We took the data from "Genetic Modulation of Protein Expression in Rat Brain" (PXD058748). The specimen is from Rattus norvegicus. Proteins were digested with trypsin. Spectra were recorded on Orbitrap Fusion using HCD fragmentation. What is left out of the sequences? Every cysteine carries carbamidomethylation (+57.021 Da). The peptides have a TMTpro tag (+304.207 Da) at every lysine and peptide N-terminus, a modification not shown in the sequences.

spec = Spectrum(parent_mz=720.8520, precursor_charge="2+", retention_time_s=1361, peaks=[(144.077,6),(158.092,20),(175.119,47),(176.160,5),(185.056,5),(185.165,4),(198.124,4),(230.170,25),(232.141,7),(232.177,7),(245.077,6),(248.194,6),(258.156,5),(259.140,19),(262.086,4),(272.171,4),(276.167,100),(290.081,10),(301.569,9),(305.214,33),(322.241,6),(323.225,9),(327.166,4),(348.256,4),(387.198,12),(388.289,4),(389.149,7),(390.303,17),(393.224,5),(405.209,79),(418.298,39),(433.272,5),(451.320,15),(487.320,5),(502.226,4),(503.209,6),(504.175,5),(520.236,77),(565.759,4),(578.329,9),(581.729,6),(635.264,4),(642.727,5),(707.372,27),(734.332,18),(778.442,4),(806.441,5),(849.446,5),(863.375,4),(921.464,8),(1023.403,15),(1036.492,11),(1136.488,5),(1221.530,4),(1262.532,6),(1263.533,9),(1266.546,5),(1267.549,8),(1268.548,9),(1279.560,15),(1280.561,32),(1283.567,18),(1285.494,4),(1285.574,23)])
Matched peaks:
mz,ion
158.092,y1-NH3
175.119,y1
245.077,DE internal
258.156,y2-H2O
259.140,y2-NH3
262.086,CE-CO internal
276.167,y2
290.081,CE internal
305.214,tag ion
387.198,y3-H2O
389.149,CEV internal
390.303,a1
405.209,y3
418.298,b1
502.226,y4-H2O
503.209,y4-NH3
504.175,CEVD internal
520.236,y4
578.329,b2
635.264,y5
707.372,b3
734.332,y6
778.442,a4
806.441,b4
863.375,y7
921.464,b5
1023.403,y8
1036.492,b6
Peptide candidates:
- ICEVDDETR, 0.99
Molecular formula: C52[13C]7H98N14[15N]2O23S | Error: +0.5 ppm | Explained intensity: 67% | Cleavages seen: 8 of 8 | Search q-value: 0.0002 | Organism: Rattus norvegicus | Neutral mass: 1439.689 Da | Order not fixed by the main ion series: none